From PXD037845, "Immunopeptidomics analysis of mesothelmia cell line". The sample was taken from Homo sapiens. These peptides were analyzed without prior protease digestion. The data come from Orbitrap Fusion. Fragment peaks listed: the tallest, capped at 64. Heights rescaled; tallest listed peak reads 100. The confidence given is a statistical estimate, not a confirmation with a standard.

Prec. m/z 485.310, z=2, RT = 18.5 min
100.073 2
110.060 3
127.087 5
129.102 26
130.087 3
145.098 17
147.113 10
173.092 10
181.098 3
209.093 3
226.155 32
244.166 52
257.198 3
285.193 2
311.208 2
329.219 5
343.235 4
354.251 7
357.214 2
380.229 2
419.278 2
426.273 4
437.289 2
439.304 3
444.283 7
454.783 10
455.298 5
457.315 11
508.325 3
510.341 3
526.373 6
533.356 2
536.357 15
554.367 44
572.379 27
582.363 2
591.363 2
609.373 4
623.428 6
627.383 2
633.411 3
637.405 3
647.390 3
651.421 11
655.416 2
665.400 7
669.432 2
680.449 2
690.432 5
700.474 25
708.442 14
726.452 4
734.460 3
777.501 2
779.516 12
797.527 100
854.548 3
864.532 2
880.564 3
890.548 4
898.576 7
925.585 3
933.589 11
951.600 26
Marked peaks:
ion	m/z
y(1)-H2O+	129.10
y(1)-NH3+	130.09
a(2)+	145.10
y(1)+	147.11
b(2)+	173.09
y(2)-H2O+	226.16
y(2)+	244.17
internal-KK	257.20
internal-KTV-H2O	311.21
internal-KTV	329.22
y(3)+	343.24
internal-PKK	354.25
b(4)-H2O+	380.23
y(4)-H2O+	426.27
y(4)+	444.28
internal-TPKK	455.30
internal-KKTV	457.32
b(5)-H2O+	508.33
y(5)-H2O+	554.37
y(5)+	572.38
b(6)-H2O+	609.37
b(6)+	627.38
internal-PKKTVP	651.42
y(6)+	700.47
b(7)-H2O+	708.44
b(7)+	726.45
y(7)-H2O+	779.52
y(7)+	797.53
y(8)-H2O+	880.56
y(8)+	898.58
Proposed peptide: ATPKKTVPK, 0.99
Modified residues: none
Monoisotopic mass: 968.6019 Da
Share of listed intensity explained: 74%
Backbone bonds with an ion: 8 of 8
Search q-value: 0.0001
Protein: Nucleolar and coiled-body phosphoprotein 1 (NOLC1, Q14978)
Protein positions: 237-245
Protein's organism: Homo sapiens
Precursor neutral mass: 968.605 Da
Order taken from the database: none